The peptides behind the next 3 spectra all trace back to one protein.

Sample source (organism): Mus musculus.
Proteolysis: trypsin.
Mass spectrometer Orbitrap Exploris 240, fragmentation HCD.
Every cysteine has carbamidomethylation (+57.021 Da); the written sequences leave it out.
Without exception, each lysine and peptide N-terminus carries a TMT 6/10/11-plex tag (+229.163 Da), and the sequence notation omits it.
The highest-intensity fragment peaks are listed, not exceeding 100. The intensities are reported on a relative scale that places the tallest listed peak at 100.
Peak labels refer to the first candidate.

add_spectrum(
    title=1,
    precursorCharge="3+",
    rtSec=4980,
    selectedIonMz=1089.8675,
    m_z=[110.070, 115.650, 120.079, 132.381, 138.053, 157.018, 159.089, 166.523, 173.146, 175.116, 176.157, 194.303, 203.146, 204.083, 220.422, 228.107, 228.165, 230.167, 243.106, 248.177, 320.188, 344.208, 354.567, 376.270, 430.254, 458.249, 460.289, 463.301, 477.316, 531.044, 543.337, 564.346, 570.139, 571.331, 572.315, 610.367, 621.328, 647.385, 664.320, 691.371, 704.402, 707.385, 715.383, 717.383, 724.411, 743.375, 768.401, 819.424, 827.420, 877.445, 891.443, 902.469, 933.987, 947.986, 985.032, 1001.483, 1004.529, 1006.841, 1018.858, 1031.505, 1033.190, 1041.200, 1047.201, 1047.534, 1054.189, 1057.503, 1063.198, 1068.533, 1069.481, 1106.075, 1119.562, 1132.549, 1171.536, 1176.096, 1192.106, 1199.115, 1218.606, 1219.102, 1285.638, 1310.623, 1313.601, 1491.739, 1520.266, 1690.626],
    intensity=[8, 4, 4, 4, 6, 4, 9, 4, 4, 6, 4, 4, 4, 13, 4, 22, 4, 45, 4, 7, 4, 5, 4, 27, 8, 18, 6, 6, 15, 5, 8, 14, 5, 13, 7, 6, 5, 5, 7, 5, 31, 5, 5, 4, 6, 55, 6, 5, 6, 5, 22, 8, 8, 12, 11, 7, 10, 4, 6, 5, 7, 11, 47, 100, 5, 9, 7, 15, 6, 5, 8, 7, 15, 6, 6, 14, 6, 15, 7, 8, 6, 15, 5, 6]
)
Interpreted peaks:
ion	m/z
intact tag	230.167
int. GGGA	243.106
b2	344.208
y1	376.270
a3	430.254
b3	458.249
y2-NH3	460.289
y2	477.316
a4	543.337
y3	564.346
b4	571.331
y4-CH4SO	647.385
b13++	664.320
y5-CH4SO	704.402
a6	715.383
b6	743.375
y5	768.401
y6-CH4SO	819.424
b16++	827.420
b17++	891.443
b18++	947.986
b19++	1004.529
precursor-CH4SO+++	1068.533
b21++	1119.562
b12	1171.536
What it could be:
  GGNIGDGGGAADRVINQILTEM[Oxidation]DGM[Oxidation]STK: 99%

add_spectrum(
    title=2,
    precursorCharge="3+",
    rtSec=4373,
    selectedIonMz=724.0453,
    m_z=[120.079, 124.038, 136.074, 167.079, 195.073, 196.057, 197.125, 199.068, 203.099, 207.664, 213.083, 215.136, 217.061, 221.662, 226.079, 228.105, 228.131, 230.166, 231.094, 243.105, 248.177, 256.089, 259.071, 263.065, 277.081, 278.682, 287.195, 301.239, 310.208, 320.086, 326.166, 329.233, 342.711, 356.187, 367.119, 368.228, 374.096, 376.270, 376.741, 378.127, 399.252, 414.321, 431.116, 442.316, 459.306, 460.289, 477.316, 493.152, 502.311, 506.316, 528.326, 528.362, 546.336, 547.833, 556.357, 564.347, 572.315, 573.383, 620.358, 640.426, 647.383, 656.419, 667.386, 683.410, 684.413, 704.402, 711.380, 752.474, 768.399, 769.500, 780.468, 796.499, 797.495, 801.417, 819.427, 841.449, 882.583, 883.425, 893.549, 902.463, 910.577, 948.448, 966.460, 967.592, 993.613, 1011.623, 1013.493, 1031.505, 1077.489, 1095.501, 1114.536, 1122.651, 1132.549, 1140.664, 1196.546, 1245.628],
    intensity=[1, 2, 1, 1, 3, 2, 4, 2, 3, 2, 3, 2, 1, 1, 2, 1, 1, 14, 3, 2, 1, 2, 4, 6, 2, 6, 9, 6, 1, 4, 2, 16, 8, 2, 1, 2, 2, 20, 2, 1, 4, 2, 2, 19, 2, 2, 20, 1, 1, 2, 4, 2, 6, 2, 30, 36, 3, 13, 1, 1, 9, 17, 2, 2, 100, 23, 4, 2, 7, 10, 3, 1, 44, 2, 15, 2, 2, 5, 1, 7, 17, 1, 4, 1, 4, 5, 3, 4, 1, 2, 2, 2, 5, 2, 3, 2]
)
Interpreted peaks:
ion	m/z
int. LT-H2O	197.125
int. TE-CO	203.099
int. TE-H2O	213.083
int. LT	215.136
int. IN	228.131
intact tag	230.166
int. TE	231.094
int. NQ	243.105
int. EM[Oxidation]-H2O	259.071
int. M[Oxidation]D	263.065
int. EM[Oxidation]	277.081
a1	301.239
int. M[Oxidation]DG	320.086
b1	329.233
int. INQ	356.187
y1	376.270
int. TEM[Oxidation]	378.127
a2	414.321
b2	442.316
y2-H2O	459.306
y2-NH3	460.289
y2	477.316
int. TEM[Oxidation]D	493.152
a3	528.362
y3-H2O	546.336
b3	556.357
y3	564.347
y4-CH4SO	647.383
a4	656.419
b4-NH3	667.386
b4	684.413
y5-CH4SO	704.402
y4	711.380
y5	768.399
a5	769.500
b5-NH3	780.468
b5	797.495
y6-CH4SO	819.427
a6	882.583
y6	883.425
b6-NH3	893.549
b6	910.577
y7-CH4SO	966.460
b7-H2O	993.613
b7	1011.623
y8-CH4SO	1095.501
b8-H2O	1122.651
b8	1140.664
y9-CH4SO	1196.546
What it could be:
  VINQILTEM[Oxidation]DGM[Oxidation]STK: 99%

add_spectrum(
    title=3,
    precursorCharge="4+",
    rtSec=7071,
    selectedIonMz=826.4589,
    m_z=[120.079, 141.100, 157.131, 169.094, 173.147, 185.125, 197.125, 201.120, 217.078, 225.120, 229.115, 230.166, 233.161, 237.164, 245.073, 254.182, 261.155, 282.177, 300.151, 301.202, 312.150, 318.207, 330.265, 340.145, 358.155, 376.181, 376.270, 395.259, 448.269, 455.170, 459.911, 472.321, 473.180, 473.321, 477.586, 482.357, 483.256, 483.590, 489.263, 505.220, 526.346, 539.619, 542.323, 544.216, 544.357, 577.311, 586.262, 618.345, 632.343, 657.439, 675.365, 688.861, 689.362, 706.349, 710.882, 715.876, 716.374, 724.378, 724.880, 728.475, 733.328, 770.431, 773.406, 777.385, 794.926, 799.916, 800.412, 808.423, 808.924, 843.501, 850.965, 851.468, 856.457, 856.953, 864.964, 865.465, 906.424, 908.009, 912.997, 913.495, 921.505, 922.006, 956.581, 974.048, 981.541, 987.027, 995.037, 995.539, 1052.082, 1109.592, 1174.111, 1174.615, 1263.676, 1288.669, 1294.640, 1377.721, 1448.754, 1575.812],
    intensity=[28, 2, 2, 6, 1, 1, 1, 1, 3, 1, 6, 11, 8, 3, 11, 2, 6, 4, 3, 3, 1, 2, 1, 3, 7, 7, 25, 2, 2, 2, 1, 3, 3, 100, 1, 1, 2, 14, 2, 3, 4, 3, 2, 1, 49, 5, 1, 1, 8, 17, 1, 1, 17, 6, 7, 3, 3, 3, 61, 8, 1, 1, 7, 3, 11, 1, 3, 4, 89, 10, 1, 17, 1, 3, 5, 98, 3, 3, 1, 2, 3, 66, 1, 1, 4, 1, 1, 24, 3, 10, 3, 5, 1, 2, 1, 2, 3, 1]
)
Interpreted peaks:
ion	m/z
immonium F	120.079
int. AP-CO	141.100
int. AI-CO	157.131
int. AP	169.094
int. AI	185.125
int. ID-CO	201.120
int. DE-CO	217.078
int. ID	229.115
intact tag	230.166
int. IF-CO	233.161
y2++	237.164
int. DE	245.073
int. IF	261.155
int. PAI	282.177
int. LDA	300.151
b1	301.202
int. IDE-H2O	340.145
int. IDE	358.155
int. FID	376.181
y1	376.270
int. PAII	395.259
b2	448.269
int. DELD	473.180
y2	473.321
int. IFID	489.263
int. FIDE	505.220
y3-H2O	526.346
int. PAIIF	542.323
y3	544.357
b3	577.311
b7++	632.343
y4	657.439
b8++	689.362
b4	706.349
b9-H2O++	715.876
b9-NH3++	716.374
b9++	724.880
y5	728.475
b10++	773.406
b5	777.385
b11-H2O++	799.916
b11-NH3++	800.412
b11++	808.924
y6	843.501
b12-H2O++	856.457
b12-NH3++	856.953
b12++	865.465
b6	906.424
b13-H2O++	912.997
b13-NH3++	913.495
b13++	922.006
y7	956.581
b14-NH3++	987.027
b14++	995.539
b15++	1052.082
b16++	1109.592
b17++	1174.111
b17++ iso1	1174.615
b7	1263.676
b8	1377.721
b9	1448.754
What it could be:
  AFEEAEKNAPAIIFIDELDAIAPK: 99%

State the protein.
Transitional endoplasmic reticulum ATPase (Vcp, Q01853).

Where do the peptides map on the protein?
AFEEAEKNAPAIIFIDELDAIAPK (289-312), GGNIGDGGGAADRVINQILTEMDGMSTK (587-614), VINQILTEMDGMSTK (600-614).

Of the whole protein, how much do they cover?
Out of 806 residues, 52; that is 6%.